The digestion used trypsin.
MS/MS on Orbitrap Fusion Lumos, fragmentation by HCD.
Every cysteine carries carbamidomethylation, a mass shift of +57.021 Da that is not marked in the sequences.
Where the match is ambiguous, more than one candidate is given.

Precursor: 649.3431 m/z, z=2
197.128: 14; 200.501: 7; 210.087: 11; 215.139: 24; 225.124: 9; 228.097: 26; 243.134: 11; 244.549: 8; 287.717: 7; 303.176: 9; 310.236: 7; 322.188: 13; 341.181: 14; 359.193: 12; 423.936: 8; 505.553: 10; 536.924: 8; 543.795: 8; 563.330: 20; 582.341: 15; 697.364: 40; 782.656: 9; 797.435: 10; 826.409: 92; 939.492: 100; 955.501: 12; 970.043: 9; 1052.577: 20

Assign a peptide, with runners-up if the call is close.
GSTLLEDFIFR
Confidence in the match: 0.99

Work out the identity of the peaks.
y2 +FR at 322.19, y4 +FI at 582.34, y5 +D at 697.36, y6 +E at 826.41, y7 +L at 939.49, y8 +L at 1052.58, b4 at 359.19, b3-H2O at 228.10, b4-H2O at 341.18, int(TL-H2O) at 197.13, int(TL) at 215.14, int(LE-H2O) at 225.12, int(LE) at 243.13

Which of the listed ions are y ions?
y2, y4, y5, y6, y7 and y8.

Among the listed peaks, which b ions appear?
b4.